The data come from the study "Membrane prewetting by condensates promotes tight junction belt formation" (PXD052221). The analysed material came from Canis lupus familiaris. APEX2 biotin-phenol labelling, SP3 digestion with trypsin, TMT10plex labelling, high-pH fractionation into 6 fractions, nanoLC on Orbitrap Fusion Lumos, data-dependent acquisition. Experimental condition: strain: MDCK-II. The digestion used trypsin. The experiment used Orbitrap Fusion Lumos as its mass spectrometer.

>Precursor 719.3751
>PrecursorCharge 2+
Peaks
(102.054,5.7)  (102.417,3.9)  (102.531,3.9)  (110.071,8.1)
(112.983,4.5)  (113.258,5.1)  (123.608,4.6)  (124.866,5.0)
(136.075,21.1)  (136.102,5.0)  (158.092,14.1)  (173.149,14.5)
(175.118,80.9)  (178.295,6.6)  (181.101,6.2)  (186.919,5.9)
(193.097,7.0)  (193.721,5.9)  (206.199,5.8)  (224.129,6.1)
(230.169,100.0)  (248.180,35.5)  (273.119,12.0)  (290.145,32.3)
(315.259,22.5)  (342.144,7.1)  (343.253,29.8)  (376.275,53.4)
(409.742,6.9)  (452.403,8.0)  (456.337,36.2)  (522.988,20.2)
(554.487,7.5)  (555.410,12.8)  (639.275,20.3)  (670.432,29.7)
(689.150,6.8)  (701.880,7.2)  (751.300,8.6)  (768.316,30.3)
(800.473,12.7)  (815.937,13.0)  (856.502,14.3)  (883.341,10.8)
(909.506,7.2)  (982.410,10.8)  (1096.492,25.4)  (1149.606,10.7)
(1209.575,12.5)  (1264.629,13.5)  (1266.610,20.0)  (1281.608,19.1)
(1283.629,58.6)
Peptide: [TMT6plex]-LLVDEGYEDR 99%
Modified residues: a TMT 6/10/11-plex tag on the N-terminus | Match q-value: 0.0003 | Source protein: N-acetyltaurine hydrolase (PTER, A0A8P0T1R7) | Organism: Canis lupus | Neutral mass: 1436.736 Da | Order not shown by the fragments: Y7-E8
Interpreted peaks: immonium E 102.054, immonium Y 136.075, y(1)-NH3 158.092, y(1) 175.118, intact tag 230.169, y(2)-NH3 273.119, y(2) 290.145, a(1) 315.259, b(1) 343.253, b(2) 456.337, b(3) 555.410, y(5) 639.275, b(4) 670.432, y(6) 768.316, b(6) 856.502, y(7) 883.341, y(8) 982.410